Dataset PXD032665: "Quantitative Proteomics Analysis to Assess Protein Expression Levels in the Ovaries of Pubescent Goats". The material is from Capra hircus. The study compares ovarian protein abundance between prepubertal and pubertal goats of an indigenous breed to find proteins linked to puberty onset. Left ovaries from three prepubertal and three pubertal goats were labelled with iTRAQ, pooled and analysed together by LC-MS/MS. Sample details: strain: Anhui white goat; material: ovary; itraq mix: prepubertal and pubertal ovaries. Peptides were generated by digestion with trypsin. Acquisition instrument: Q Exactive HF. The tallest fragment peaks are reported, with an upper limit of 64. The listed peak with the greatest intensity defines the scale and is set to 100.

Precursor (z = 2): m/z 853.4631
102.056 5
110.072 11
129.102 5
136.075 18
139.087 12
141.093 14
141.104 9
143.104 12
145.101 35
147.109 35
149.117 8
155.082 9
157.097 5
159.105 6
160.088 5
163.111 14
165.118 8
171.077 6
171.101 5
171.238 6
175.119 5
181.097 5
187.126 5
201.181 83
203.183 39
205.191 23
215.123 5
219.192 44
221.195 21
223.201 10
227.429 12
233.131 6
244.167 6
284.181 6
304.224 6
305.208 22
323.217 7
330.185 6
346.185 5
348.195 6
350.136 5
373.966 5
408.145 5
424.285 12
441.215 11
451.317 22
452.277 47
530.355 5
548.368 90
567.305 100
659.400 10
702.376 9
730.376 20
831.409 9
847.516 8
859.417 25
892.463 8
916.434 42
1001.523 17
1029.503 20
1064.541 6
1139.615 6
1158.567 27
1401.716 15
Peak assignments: {"102.056": "imm. E", "136.075": "imm. Y", "350.136": "YEG internal", "424.285": "a1+", "451.317": "y1+", "452.277": "b1+", "530.355": "y2-H2O+", "548.368": "y2+", "567.305": "b2+", "659.400": "y3-H2O+", "702.376": "a3+", "730.376": "b3+", "847.516": "y5+", "859.417": "b4+", "916.434": "b5+", "1001.523": "a6+", "1029.503": "b6+", "1139.615": "y7+", "1158.567": "b7+"}
Assignment: [iTRAQ8plex]-FDYEGLEPK[iTRAQ8plex] 0.99
Modified residues: an iTRAQ 8-plex tag on the N-terminus and an iTRAQ 8-plex tag on K9 | Intensity explained: 46% | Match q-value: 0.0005 | Observed mass: 1704.912 Da | Order taken from the database: none